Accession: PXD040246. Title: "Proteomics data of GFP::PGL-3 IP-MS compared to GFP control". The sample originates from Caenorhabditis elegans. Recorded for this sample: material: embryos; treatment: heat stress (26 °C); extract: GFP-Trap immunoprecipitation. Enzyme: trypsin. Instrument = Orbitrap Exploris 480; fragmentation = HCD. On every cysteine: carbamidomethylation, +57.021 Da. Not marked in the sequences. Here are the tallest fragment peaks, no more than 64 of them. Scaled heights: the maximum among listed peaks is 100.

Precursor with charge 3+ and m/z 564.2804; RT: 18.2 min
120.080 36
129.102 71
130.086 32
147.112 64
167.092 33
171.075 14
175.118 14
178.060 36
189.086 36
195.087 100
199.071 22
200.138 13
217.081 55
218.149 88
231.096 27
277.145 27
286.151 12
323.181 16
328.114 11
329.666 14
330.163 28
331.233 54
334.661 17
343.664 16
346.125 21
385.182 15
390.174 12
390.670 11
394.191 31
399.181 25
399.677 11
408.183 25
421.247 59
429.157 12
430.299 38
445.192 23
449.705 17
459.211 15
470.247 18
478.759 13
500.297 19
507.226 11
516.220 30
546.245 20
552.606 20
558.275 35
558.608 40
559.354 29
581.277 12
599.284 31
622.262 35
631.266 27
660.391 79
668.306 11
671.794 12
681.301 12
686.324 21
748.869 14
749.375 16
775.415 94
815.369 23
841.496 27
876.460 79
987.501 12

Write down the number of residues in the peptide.
The peptide is 15 residues long.

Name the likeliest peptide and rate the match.
GHKFESETDTEVIAK
Confidence in the match: confident

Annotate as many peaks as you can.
{"Imm-F": 120.080, "y1-H2O": 129.102, "y1-NH3": 130.086, "y1": 147.112, "a2": 167.092, "int ES-CO": 189.086, "b2": 195.087, "int ES-H2O": 199.071, "y2-H2O": 200.138, "int ES": 217.081, "y2": 218.149, "int ET": 231.096, "b3": 323.181, "int ESE-H2O": 328.114, "int TEV": 330.163, "y3": 331.233, "b6-H2O++": 334.661, "b6++": 343.664, "int ESE": 346.125, "b7-H2O++": 399.181, "b7-NH3++": 399.677, "b7++": 408.183, "y4": 430.299, "int DTEV": 445.192, "b8-H2O++": 449.705, "b4": 470.247, "b9-H2O++": 507.226, "b9++": 516.220, "p-H2O+++": 558.275, "p-NH3+++": 558.608, "b5-H2O": 581.277, "b5": 599.284, "b11-H2O++": 622.262, "b11++": 631.266, "y6": 660.391, "b6-H2O": 668.306, "b12-H2O++": 671.794, "b6": 686.324, "y13++": 748.869, "y13++ isotope": 749.375, "y7": 775.415, "b7": 815.369, "y8": 876.460, "y9-H2O": 987.501}